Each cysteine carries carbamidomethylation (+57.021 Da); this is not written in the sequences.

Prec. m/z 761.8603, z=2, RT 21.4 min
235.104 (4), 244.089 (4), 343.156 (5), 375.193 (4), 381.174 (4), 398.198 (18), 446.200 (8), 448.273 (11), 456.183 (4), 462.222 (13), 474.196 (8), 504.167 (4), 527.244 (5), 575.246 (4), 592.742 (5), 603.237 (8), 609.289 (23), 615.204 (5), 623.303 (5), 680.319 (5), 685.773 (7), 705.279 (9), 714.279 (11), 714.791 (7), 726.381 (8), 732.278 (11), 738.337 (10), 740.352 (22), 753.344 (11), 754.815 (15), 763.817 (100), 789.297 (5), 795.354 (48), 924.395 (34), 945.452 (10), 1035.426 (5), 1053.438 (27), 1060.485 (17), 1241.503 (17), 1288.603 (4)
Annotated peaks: 1060.49 is y9; 753.34 is precursor-NH3²⁺; 448.27 is y4; 945.45 is y8; 446.20 is b4-NH3; 680.32 is y12²⁺; 235.10 is b2; 1288.60 is y11
Likeliest peptide: YAGK[+43.0058]DGYNYTLSK (confidence 0.35); none of these (confidence 0.65)

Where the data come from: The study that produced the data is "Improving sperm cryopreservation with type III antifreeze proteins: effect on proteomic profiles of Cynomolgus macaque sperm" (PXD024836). Sample conditions: organism: Macaca fascicularis; material: sperm. Cleavage enzyme: trypsin. Run on timsTOF Pro.